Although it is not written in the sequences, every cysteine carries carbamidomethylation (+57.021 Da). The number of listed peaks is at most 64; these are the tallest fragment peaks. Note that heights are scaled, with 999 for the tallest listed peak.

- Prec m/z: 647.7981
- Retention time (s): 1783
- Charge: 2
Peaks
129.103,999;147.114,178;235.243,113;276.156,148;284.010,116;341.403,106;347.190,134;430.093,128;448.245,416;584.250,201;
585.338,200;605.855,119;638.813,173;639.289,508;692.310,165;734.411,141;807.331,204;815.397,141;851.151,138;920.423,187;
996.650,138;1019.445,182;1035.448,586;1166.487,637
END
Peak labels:
147.114 → y1 +K
276.156 → y2 +E
347.190 → y3 +A
448.245 → y4 +T
692.310 → y6 +ED
807.331 → y7 +D
920.423 → y8 +L
1035.448 → y9 +D
1166.487 → y10 +M
1019.445 → b9
129.103 → y1-H2O
639.289 → precursor-NH3(2+)
Peptide matches:
#1 KMDLDEDTAEK: secure
Mods: none
Elemental formula: C52H87N13O23S
Error: +4.5 ppm
From protein: 3-keto-steroid reductase/17-beta-hydroxysteroid dehydrogenase 7 (HSD17B7, P56937)
Protein positions: 301-311
Measured neutral mass: 1293.582 Da

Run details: The material is from Homo sapiens. Ion dissociation was performed by HCD.